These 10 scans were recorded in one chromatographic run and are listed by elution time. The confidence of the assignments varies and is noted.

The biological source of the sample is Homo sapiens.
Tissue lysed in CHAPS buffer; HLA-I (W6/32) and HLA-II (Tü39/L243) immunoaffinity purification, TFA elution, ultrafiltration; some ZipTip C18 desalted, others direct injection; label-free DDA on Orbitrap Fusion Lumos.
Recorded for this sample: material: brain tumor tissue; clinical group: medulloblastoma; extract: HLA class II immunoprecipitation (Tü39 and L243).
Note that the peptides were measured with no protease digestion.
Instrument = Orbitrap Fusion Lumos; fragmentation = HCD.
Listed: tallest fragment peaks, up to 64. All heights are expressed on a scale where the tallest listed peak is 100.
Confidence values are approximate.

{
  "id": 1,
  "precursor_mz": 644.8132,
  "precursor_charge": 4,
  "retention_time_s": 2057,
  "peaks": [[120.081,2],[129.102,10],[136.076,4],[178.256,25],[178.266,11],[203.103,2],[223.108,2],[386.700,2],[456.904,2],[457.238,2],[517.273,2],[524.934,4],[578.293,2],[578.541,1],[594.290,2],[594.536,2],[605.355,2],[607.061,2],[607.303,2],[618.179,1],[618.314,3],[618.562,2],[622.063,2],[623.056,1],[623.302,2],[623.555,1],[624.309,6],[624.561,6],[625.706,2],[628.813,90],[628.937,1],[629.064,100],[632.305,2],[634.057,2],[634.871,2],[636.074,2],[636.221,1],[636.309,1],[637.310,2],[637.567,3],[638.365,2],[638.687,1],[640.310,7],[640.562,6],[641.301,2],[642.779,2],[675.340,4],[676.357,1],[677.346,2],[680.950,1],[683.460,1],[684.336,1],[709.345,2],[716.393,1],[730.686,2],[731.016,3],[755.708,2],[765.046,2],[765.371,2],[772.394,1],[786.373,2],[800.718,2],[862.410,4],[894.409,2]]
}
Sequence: [+42.0106]-STRSVSSSSYRRM[+15.9949]FGGPGTASRPS (prob. 0.90)
Modified residues: acetylation on the N-terminus and oxidation on M13; Chemical formula: C105H170N36O38S; Theoretical neutral mass: 2575.2197 Da; Precursor error: +1.5 ppm; Bonds covered: 6 of 23; Stretches of unproven order: S1-R3, S4-G16, A20-R22, P23-S24
Fragment annotation: [(629.06, "prec-CH4SO 4+ M+1"), (628.81, "prec-CH4SO 4+"), (640.31, "prec-H2O 4+"), (640.56, "prec-NH3 4+"), (136.08, "Imm-Y"), (675.34, "y7"), (731.02, "y21 3+ M+1"), (618.31, "y6"), (894.41, "b16-NH3 2+"), (203.10, "y2"), (386.70, "y8 2+"), (730.69, "y21 3+"), (517.27, "y5"), (120.08, "Imm-F"), (772.39, "y8")]

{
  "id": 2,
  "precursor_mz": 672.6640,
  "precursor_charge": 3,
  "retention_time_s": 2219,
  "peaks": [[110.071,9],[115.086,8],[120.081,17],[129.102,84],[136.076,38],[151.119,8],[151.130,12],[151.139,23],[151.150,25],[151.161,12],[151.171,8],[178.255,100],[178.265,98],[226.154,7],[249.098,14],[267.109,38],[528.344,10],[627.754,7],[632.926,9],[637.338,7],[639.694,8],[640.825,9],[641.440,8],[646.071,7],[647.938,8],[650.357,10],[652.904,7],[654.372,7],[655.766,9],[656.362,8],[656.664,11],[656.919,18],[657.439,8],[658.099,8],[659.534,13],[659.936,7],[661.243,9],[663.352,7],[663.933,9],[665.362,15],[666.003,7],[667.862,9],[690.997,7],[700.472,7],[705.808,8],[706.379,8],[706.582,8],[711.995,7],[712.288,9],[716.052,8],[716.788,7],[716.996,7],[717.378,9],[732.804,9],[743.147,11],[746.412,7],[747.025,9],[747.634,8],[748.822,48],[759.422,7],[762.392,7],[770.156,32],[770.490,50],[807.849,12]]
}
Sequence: none found

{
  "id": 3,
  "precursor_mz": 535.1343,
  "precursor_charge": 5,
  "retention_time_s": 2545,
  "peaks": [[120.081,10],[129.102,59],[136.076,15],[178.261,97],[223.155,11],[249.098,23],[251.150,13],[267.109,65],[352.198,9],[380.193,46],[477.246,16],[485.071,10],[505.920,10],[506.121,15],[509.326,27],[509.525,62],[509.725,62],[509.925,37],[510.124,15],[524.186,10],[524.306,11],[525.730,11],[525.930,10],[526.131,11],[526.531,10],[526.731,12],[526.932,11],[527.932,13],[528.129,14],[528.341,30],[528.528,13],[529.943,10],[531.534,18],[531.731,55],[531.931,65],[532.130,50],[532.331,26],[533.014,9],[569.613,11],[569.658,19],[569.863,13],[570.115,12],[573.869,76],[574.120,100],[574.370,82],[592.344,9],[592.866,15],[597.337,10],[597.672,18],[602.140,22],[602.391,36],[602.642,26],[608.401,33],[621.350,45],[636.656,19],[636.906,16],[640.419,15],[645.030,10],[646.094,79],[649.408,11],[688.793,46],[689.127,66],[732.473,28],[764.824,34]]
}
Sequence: [+42.0106]-SHLPMKLLRKKIEKRNLKLRQ (prob. 0.90)
Modified residues: acetylation on the N-terminus; Chemical formula: C119H215N39O28S; Theoretical neutral mass: 2670.6319 Da; Precursor error: +1.2 ppm; Bonds covered: 10 of 20; Stretches of unproven order: L8-K11, K14-Q21
Fragment annotation: [(646.09, "y15 3+"), (689.13, "y16 3+ M+1"), (267.11, "b2"), (531.93, "prec-NH3 5+ M+1"), (509.53, "y20 5+ M+1"), (509.73, "y20 5+ M+2"), (531.73, "prec-NH3 5+"), (532.13, "prec-NH3 5+ M+2"), (380.19, "b3"), (688.79, "y16 3+"), (509.93, "y20 5+ M+3"), (764.82, "y18 3+"), (608.40, "y14 3+"), (528.34, "y8 2+"), (732.47, "y17 3+"), (509.33, "y20 5+"), (532.33, "prec-NH3 5+ M+3"), (249.10, "b2-H2O"), (531.53, "prec-H2O 5+"), (477.25, "b4"), (640.42, "y5-NH3"), (592.87, "y9 2+"), (649.41, "y10 2+"), (352.20, "a3")]

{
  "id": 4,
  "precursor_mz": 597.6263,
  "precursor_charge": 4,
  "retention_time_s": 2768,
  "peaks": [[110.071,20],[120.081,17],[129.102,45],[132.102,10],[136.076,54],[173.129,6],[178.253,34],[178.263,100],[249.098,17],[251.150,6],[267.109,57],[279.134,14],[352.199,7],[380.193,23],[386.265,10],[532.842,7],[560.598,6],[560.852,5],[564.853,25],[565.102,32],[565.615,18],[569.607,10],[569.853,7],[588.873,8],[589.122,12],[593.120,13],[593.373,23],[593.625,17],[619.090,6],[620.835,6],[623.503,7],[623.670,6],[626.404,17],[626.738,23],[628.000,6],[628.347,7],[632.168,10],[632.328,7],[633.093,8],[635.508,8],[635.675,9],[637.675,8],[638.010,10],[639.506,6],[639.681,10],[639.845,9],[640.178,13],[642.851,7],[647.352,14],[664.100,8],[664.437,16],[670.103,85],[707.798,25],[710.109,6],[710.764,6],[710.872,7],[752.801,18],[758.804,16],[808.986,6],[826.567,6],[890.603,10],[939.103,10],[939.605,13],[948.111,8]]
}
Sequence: [+42.0106]-SHLPMKLLRKKIEKRNLKL (prob. 0.90)
Modified residues: acetylation on the N-terminus; Chemical formula: C108H195N33O25S; Theoretical neutral mass: 2386.4723 Da; Precursor error: +1.6 ppm; Bonds covered: 6 of 18; Stretches of unproven order: S1-H2, P4-M5, K6-E13, K14-L17
Fragment annotation: [(670.10, "y16 3+"), (267.11, "b2"), (707.80, "y17 3+"), (380.19, "b3"), (593.37, "prec-NH3 4+"), (110.07, "Imm-H"), (752.80, "b18 3+"), (626.40, "y5-NH3"), (249.10, "b2-H2O"), (593.63, "prec-NH3 4+ M+1"), (593.12, "prec-H2O 4+"), (386.27, "y6 2+"), (132.10, "y1"), (890.60, "y14 2+"), (352.20, "a3"), (808.99, "b13 2+"), (710.11, "b17 3+")]

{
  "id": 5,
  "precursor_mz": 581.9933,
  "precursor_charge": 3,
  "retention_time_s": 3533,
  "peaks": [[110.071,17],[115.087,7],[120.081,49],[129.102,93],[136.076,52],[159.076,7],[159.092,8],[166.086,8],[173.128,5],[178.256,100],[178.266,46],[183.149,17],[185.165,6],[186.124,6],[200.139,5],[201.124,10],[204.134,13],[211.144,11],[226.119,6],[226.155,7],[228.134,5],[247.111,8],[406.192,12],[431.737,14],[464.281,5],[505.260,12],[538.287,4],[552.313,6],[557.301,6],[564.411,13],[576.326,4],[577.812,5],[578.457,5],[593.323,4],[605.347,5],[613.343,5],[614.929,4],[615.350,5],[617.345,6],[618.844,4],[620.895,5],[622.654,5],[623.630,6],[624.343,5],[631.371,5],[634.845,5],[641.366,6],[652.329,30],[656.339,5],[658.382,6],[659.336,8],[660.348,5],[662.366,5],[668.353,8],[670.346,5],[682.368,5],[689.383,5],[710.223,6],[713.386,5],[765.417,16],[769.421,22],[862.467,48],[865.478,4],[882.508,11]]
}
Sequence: INDKVAQLPLFVSDGK (prob. 0.99)
Modified residues: none; Chemical formula: C79H130N20O24; Theoretical neutral mass: 1742.9567 Da; Precursor error: +0.8 ppm; Bonds covered: 9 of 15; Stretches of unproven order: I1-N2, D3-A6, S13-D14, G15-K16
Fragment annotation: [(129.10, "y1-H2O"), (120.08, "Imm-F"), (862.47, "y8"), (652.33, "y6"), (769.42, "b7"), (765.42, "y7"), (431.74, "y8 2+"), (204.13, "y2"), (505.26, "y5"), (406.19, "y4"), (882.51, "b8"), (659.34, "PLFVSD internal"), (641.37, "b6"), (186.12, "y2-H2O"), (552.31, "y10 2+"), (624.34, "b6-NH3"), (200.14, "a2"), (228.13, "b2"), (576.33, "prec-NH3 3+"), (865.48, "b8-NH3")]

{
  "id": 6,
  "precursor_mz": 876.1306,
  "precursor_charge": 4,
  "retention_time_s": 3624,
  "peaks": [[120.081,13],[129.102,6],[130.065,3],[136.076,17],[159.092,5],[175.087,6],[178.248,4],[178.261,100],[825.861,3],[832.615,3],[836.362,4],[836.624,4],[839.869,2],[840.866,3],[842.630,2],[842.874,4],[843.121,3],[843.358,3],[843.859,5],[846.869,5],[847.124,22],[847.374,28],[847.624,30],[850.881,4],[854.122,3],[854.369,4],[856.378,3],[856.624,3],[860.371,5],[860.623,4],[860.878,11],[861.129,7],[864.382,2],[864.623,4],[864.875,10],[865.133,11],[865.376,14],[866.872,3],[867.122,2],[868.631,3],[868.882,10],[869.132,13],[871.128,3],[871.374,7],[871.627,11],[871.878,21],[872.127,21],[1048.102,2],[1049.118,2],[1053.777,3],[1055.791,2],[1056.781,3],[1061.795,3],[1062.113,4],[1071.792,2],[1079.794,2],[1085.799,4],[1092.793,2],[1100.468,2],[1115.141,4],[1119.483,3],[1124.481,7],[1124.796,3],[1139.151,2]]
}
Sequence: unknown

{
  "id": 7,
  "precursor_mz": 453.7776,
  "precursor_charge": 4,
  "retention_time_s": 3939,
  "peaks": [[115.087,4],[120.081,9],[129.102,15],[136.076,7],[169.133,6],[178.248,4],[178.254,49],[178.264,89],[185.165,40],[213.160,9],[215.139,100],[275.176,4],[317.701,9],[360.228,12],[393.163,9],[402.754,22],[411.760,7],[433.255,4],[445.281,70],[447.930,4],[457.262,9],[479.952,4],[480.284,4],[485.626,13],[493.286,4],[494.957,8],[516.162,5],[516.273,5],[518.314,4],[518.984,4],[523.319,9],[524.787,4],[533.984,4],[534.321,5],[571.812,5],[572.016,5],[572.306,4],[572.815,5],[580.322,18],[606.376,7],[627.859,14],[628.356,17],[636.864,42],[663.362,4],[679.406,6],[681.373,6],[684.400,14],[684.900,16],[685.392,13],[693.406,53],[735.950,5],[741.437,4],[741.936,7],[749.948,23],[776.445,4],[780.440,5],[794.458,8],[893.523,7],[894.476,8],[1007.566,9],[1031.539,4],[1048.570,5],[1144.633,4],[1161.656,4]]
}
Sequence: VLYRIFTVNHKLLPV (prob. 0.60)
Fragment annotation: [(215.14, "y2"), (185.17, "a2"), (580.32, "YRIF internal"), (120.08, "Imm-F"), (213.16, "b2"), (136.08, "Imm-Y"), (893.52, "b7"), (534.32, "y13 3+ M+1"), (533.98, "y13 3+"), (433.26, "LYR internal"), (493.29, "NHKL internal")]

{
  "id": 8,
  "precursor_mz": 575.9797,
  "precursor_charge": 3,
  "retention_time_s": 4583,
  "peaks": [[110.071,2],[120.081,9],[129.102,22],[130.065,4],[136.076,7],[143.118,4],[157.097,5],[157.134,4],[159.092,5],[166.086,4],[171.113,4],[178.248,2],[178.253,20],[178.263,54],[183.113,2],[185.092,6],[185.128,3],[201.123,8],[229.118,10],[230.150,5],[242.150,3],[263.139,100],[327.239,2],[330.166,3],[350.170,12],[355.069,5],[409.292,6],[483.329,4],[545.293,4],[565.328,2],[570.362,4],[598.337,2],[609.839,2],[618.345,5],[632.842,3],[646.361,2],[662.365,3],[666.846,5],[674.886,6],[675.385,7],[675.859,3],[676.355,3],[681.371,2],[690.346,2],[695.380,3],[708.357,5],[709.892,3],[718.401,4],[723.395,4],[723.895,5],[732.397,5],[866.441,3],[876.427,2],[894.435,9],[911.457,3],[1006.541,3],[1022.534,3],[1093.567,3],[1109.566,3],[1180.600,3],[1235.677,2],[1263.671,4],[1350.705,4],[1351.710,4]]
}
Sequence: IDTKSYWKALGISPF (prob. 0.99)
Modified residues: none; Chemical formula: C83H124N18O22; Theoretical neutral mass: 1724.9138 Da; Precursor error: +2.0 ppm; Bonds covered: 11 of 14; Stretches of unproven order: I1-D2, K4-S5, L10-G11
Fragment annotation: [(263.14, "y2"), (350.17, "y3"), (229.12, "b2"), (894.44, "b7"), (120.08, "Imm-F"), (201.12, "a2"), (136.08, "Imm-Y"), (185.09, "SP internal"), (230.15, "TK internal"), (157.10, "SP-CO internal"), (732.40, "b13 2+"), (708.36, "b6"), (723.90, "b13-H2O 2+ M+1"), (159.09, "Imm-W"), (166.09, "y1"), (545.29, "b5"), (171.11, "LG internal"), (143.12, "LG-CO internal"), (1263.67, "b11"), (157.13, "AL-CO internal"), (723.40, "b13-H2O 2+"), (1093.57, "b9"), (242.15, "ALG internal"), (866.44, "a7"), (1022.53, "b8"), (185.13, "AL internal"), (330.17, "b3"), (1235.68, "a11"), (876.43, "b7-H2O"), (690.35, "b6-H2O")]

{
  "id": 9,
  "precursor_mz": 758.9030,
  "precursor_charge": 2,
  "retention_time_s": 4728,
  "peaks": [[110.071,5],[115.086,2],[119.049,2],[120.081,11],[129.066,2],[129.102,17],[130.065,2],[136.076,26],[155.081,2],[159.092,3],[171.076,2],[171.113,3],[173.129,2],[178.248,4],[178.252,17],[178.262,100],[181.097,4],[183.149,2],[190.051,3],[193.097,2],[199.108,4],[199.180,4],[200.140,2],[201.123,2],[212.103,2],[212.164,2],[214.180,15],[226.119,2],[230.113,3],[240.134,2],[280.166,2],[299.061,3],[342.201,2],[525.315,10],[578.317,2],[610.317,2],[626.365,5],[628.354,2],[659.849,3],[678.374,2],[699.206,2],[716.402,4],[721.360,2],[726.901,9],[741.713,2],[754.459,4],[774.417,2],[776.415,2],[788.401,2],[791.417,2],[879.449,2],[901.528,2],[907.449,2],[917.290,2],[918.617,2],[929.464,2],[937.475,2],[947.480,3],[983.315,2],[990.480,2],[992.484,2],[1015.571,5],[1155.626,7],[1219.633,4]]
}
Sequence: PTVGM[+15.9949]NFKTPRGPV (prob. 0.99)
Modified residues: oxidation on M5; Chemical formula: C67H109N19O19S; Theoretical neutral mass: 1515.7868 Da; Precursor error: +3.1 ppm; Bonds covered: 7 of 13; Stretches of unproven order: P1-T2, G4-M5, P10-V14
Fragment annotation: [(120.08, "Imm-F"), (525.32, "y5"), (726.90, "prec-CH4SO 2+"), (1155.63, "y11-CH4SO"), (1015.57, "y9"), (626.37, "y6"), (754.46, "y7"), (199.11, "b2"), (1219.63, "y11"), (181.10, "b2-H2O"), (171.11, "a2"), (659.85, "y12 2+"), (610.32, "y11 2+"), (901.53, "y8"), (992.48, "b9"), (578.32, "y11-CH4SO 2+"), (280.17, "b3-H2O")]

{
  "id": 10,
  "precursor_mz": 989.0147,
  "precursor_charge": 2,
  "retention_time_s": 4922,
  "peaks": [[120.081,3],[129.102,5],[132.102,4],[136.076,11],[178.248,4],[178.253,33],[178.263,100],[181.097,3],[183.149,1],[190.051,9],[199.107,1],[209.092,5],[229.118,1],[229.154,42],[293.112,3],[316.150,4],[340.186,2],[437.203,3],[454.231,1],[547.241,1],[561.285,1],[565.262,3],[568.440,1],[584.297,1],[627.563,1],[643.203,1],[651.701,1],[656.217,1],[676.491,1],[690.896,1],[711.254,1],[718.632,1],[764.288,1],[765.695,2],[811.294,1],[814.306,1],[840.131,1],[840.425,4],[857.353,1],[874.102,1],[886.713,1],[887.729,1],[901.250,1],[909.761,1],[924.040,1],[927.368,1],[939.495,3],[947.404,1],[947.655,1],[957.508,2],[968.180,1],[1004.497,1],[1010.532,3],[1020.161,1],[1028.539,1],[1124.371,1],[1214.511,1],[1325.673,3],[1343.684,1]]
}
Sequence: EPIDQKFVAISDLYEPI (prob. 0.90)
Modified residues: none; Chemical formula: C92H141N19O29; Theoretical neutral mass: 1976.0143 Da; Precursor error: +0.3 ppm; Bonds covered: 6 of 16; Stretches of unproven order: E1-I3, D4-V8, I10-D12, L13-E15
Fragment annotation: [(229.15, "y2"), (136.08, "Imm-Y"), (209.09, "b2-H2O"), (316.15, "ISD internal"), (840.43, "b7-H2O"), (132.10, "y1"), (120.08, "Imm-F"), (1010.53, "b9-H2O"), (565.26, "b5-H2O"), (1325.67, "b12-H2O"), (437.20, "b4-H2O"), (939.50, "b8-H2O"), (340.19, "b3"), (957.51, "b8"), (454.23, "PIDQ internal"), (1343.68, "b12"), (199.11, "a2"), (1028.54, "b9")]